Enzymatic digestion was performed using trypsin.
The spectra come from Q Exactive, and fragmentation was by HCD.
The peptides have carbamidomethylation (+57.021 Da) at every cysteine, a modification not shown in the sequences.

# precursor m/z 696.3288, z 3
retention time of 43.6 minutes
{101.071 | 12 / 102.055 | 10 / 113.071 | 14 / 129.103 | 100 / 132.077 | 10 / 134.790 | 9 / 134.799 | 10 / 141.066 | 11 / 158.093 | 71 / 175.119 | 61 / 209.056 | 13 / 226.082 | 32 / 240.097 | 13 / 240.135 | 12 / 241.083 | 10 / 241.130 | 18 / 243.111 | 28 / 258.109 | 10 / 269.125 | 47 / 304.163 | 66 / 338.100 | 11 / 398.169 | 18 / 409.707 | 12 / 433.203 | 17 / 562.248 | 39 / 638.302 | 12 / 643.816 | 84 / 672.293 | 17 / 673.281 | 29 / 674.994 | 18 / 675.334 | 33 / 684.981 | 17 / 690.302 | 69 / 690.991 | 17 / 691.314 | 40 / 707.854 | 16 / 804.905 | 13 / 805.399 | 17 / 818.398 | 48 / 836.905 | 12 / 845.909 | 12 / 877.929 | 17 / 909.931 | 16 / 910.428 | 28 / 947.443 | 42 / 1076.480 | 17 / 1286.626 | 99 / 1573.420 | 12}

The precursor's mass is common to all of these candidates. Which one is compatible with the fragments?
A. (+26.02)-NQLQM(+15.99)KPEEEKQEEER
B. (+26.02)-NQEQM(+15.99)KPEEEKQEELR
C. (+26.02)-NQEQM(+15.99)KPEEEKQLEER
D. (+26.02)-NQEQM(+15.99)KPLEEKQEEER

D fits best.

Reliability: fairly confident, 90%
Interpreted peaks:
y1	175.12
y2	304.16
y3	433.20
y4	562.25
y5	690.30
y6	818.40
y6²⁺	409.71
y7	947.44
y8	1076.48
y10	1286.63
y10²⁺	643.82
y11²⁺	707.85
y14²⁺	909.93
b1	141.07
b2	269.13
b3	398.17
y1-NH3	158.09
y5-H2O	672.29
y5-NH3	673.28
y13-NH3²⁺	836.91
y14-CH4SO²⁺	877.93
a1	113.07
a2	241.13
p-CH4SO³⁺	674.99
QE-H2O internal	240.10
QE internal	258.11
Q immonium	101.07
E immonium	102.06
p-CH4SO³⁺ M+1	675.33
y14²⁺ M+1	910.43